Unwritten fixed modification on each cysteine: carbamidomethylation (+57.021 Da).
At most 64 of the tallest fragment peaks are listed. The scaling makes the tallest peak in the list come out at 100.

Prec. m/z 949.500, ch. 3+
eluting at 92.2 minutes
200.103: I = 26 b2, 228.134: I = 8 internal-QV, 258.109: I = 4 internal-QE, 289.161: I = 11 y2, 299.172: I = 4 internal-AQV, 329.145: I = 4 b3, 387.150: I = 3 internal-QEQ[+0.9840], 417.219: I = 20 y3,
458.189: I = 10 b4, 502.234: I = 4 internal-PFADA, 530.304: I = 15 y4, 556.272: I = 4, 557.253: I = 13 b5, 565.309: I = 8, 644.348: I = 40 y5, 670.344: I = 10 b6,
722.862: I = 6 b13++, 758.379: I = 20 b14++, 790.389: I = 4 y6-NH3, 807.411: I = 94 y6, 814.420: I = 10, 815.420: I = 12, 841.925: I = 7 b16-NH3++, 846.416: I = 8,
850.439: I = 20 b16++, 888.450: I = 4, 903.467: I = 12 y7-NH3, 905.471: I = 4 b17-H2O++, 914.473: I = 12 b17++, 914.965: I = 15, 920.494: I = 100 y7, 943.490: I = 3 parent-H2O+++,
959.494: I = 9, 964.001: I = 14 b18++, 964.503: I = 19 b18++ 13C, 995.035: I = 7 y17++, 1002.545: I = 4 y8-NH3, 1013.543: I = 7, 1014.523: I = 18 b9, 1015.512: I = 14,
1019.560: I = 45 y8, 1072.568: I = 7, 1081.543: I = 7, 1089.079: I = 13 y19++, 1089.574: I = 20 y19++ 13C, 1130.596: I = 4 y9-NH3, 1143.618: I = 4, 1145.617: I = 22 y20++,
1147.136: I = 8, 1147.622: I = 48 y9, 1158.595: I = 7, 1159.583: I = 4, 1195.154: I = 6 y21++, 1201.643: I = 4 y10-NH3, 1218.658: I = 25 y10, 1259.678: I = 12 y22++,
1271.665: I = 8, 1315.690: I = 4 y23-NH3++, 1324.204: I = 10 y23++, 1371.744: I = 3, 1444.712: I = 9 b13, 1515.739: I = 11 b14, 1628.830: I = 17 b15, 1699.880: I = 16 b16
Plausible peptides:
  AQEQ[+0.9840]VLSTRPFADALAQVLYNLQNR (prob. 0.99)
PTMs: deamidation on Q4 | Intensity explained: 85% | Cleavages seen: 18 of 24 | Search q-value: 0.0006 | Order not fixed by the main ion series: A1-Q2, S7-T8, P10-D13, N24-R25

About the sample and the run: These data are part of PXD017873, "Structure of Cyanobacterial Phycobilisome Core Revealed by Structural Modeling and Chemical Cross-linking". Organism of origin: Synechocystis sp. PCC 6803 substr. GT-S. Sample details: treatment: BS3 chemical cross-linking. For digestion, trypsin was used. The measurements were made on Q Exactive HF.